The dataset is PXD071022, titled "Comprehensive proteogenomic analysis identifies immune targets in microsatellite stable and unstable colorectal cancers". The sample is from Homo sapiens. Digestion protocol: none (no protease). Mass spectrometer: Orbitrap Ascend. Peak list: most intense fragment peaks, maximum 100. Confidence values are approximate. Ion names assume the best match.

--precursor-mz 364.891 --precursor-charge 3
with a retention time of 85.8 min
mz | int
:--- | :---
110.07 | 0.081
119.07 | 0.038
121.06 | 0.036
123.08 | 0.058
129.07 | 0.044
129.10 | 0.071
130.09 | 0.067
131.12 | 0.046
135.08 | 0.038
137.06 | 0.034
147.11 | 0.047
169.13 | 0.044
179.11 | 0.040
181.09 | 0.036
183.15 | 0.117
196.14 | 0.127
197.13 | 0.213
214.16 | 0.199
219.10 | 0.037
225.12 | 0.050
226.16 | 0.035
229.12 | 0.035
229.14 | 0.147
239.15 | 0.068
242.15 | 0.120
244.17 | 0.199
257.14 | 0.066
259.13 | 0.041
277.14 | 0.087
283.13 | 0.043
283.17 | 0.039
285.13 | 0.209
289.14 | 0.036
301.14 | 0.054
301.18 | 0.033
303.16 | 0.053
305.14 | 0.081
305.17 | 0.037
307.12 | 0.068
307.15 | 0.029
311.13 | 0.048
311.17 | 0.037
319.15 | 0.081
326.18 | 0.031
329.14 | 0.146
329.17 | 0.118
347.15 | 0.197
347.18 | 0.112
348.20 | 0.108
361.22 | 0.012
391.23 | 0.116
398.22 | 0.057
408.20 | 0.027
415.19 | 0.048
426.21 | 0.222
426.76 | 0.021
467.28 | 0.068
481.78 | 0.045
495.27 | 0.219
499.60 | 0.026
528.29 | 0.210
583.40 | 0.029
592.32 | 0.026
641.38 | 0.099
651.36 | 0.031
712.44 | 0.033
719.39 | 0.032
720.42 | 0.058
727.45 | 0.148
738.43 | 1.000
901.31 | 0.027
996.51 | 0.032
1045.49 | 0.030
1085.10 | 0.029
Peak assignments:
110.07  imm(H)
129.10  y1-H2O+
130.09  y1-NH3+
147.11  y1+
214.16  a2+
225.12  b2-NH3+
226.16  y2-H2O+
242.15  b2+
244.17  y2+
348.20  internal-PIH
391.23  y3+
398.22  internal-IHF
481.78  y8-NH3++
495.27  internal-PIHF
528.29  y4+
592.32  internal-PIHFP
641.38  y5+
738.43  y6+
Peptide: LQIPIHFPK (almost certain)
Modified residues: none; Calculated mass: 1091.6492 Da; Explained intensity: 43%; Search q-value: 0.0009; Organism: Homo sapiens; Neutral mass: 1091.651 Da; Residues the ladder does not order: L1-Q2